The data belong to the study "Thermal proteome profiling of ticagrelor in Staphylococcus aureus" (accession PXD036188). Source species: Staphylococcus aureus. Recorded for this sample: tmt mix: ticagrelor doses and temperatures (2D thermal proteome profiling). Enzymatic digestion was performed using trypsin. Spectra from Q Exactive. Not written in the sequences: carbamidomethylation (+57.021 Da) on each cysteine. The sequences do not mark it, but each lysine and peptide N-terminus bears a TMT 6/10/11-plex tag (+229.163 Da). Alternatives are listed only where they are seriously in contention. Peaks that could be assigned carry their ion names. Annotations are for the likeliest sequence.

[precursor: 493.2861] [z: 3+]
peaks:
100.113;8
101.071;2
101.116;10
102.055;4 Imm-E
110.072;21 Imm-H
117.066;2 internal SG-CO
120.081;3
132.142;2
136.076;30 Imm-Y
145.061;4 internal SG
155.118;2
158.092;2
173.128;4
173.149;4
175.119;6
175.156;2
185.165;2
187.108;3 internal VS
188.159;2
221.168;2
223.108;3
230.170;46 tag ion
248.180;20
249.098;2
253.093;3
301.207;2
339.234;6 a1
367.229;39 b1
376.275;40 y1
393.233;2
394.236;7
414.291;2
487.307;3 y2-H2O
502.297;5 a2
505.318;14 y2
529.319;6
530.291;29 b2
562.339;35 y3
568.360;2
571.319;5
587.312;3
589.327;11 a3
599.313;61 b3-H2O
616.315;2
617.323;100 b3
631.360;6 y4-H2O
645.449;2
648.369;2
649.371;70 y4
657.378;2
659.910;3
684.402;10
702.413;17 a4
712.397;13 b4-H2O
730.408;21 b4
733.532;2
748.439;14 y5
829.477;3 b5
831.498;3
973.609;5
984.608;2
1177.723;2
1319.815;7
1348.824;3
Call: HYSIVSGEK (0.99)
Elemental formula: C61[13C]8H110N14[15N]2O19
Mass error: +1.5 ppm
Backbone bonds with an ion: 8 of 8
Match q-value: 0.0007
Stretches of unproven order: none